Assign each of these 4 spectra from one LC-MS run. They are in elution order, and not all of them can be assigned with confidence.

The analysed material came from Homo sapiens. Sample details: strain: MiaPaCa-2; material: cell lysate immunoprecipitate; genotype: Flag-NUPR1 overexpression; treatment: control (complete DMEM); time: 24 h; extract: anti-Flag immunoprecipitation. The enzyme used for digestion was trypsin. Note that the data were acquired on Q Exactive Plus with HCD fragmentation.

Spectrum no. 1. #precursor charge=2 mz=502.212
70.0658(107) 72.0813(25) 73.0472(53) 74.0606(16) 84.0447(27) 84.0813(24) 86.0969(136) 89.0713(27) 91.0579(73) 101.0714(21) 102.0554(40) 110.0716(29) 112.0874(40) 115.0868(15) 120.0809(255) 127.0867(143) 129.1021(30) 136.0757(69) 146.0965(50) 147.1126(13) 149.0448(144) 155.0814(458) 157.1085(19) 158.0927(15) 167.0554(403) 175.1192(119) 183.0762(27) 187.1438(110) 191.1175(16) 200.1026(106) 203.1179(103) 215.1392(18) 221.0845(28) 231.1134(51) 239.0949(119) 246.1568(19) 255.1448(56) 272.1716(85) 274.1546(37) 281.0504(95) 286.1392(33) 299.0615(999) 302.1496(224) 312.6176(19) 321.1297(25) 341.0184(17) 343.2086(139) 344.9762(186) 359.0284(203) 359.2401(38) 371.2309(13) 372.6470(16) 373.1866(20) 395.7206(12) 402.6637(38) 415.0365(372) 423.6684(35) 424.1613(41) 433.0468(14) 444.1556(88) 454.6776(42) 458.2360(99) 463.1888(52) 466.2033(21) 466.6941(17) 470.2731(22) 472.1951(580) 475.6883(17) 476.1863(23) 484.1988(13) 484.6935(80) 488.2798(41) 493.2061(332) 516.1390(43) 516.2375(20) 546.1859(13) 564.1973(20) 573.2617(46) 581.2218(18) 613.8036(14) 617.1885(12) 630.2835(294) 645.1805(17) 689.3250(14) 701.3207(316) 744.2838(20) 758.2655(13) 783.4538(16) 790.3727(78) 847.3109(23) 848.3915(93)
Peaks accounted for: 175.12 is y1 +R, 246.16 is y2 +A, 359.24 is y3 +L, 488.28 is y4 +E, 321.13 is y5 2+ +D(ca), 402.66 is y6 2+ +Y, 466.69 is y7 2+ +Q, 200.10 is b2 +AQ, 516.14 is b4 +YD(ca), 645.18 is b5 +E, 758.27 is b6 +L, 157.11 is y1-H2O, 158.09 is y1-NH3, 470.27 is y4-H2O, 312.62 is y5-NH3 2+, 183.08 is b2-NH3, 617.19 is a5, 493.21 is prec-H2O 2+, 84.04 is immonium E-H2O, 86.10 is immonium L/I, 101.07 is immonium Q, 102.06 is immonium E, 112.09 is immonium R-NH3, 136.08 is immonium Y
Peptide: AQYDELAR plus a calcium ion in place of two protons (+37.947 Da), site not determined
How sure: 40%
Other contenders: another sequence or form (60%)

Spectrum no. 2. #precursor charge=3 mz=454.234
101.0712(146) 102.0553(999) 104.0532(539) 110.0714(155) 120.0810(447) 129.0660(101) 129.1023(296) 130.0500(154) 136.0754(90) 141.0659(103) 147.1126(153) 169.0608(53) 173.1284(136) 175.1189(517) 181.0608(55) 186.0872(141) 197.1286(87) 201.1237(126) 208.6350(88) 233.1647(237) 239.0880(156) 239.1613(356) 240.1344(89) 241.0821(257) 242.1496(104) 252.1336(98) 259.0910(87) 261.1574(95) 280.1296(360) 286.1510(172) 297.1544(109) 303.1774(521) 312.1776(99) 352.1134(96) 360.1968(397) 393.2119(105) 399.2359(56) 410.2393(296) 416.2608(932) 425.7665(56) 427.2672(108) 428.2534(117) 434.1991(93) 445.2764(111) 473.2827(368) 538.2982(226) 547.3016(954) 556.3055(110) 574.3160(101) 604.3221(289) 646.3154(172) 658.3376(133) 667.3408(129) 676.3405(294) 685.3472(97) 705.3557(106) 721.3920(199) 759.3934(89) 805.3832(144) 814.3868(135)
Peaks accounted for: 175.12 is y1 +R, 303.18 is y2 +Q, 416.26 is y3 +L, 208.64 is y3 2+, 547.30 is y4 +M, 676.34 is y5 +E, 805.38 is y6 +E, 428.25 is b3 +EK(cam)L, 556.31 is b4 +Q, 685.35 is b5 +E, 814.39 is b6 +E, 286.15 is y2-NH3, 399.24 is y3-NH3, 658.34 is y5-H2O, 297.15 is b2-H2O, 410.24 is b3-H2O, 538.30 is b4-H2O, 667.34 is b5-H2O, 102.06 is a1, 241.08 is int. EE-H2O, 242.15 is int. LQ, 259.09 is int. EE, 427.27 is int. K(cam)LQ, 101.07 is immonium Q, 104.05 is immonium M
Peptide: EK(cam)LQEEMLQR
How sure: 30%
Other contenders: E(cam)KLQEEMLQR (30%); (cam)-EKLQEEMLQR (15%); another sequence or form (25%)
The peaks do not settle the modification site.

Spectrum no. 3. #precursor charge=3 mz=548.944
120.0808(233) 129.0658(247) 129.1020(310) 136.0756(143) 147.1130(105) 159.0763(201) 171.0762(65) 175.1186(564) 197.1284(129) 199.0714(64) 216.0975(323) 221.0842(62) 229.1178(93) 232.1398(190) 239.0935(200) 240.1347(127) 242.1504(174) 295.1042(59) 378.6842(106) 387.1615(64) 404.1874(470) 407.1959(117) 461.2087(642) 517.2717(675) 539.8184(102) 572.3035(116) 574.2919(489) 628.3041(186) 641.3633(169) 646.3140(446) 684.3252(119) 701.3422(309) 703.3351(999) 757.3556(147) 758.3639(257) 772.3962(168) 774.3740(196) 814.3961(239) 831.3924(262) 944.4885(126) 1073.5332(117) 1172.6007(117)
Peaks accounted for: 175.12 is y1 +R, 404.19 is y3 +ND, 517.27 is y4 +L, 646.31 is y5 +E, 774.37 is y6 +Q, 216.10 is b2 +TN, 572.30 is b5 +EKV, 758.36 is b6 +E(cam), 387.16 is y3-NH3, 628.30 is y5-H2O, 378.68 is y6-H2O 2+, 199.07 is b2-NH3, 242.15 is int. LQ
Peptide: TNEKVE(cam)LQELNDR
How sure: 55%
Other contenders: TNEKVELQE(cam)LNDR (10%); another sequence or form (35%)
The peaks do not settle the modification site.

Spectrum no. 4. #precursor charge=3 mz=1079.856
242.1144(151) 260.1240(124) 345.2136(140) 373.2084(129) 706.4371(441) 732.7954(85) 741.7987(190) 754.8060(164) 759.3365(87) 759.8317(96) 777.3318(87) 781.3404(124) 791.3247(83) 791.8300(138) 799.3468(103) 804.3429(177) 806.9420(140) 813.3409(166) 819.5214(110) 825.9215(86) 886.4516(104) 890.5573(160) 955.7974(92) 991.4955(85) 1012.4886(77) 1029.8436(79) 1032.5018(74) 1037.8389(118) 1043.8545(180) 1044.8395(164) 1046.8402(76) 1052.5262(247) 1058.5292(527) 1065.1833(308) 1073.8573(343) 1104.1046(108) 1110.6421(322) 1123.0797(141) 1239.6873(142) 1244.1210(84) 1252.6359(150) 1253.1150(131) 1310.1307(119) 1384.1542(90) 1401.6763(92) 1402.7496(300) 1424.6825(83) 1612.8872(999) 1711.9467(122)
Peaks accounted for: 706.44 is y6, 819.52 is y7 +L, 890.56 is y8 +A, 1110.64 is y10 +GY, 1239.69 is y11 +E, 1402.75 is y12 +Y, 1612.89 is y14 +PI, 806.94 is y14 2+, 1711.95 is y15 +V, 1104.10 is y20 2+, 1310.13 is y24 2+, 1012.49 is y28 3+, 260.12 is b3 +TTG, 373.21 is b4 +I, 813.34 is b16 2+, 242.11 is b3-H2O, 754.81 is b15-H2O 2+, 804.34 is b16-H2O 2+, 345.21 is a4, 1058.53 is prec-CH4SO 3+, 1073.86 is prec-H2O 3+
Peptide: TTGIVM(ox)DSGDGVTHTVPIYEGYALPHAILR with a calcium ion in place of two protons (+37.947 Da) (unlocalised)
How sure: 40%
Other contenders: another sequence or form (60%)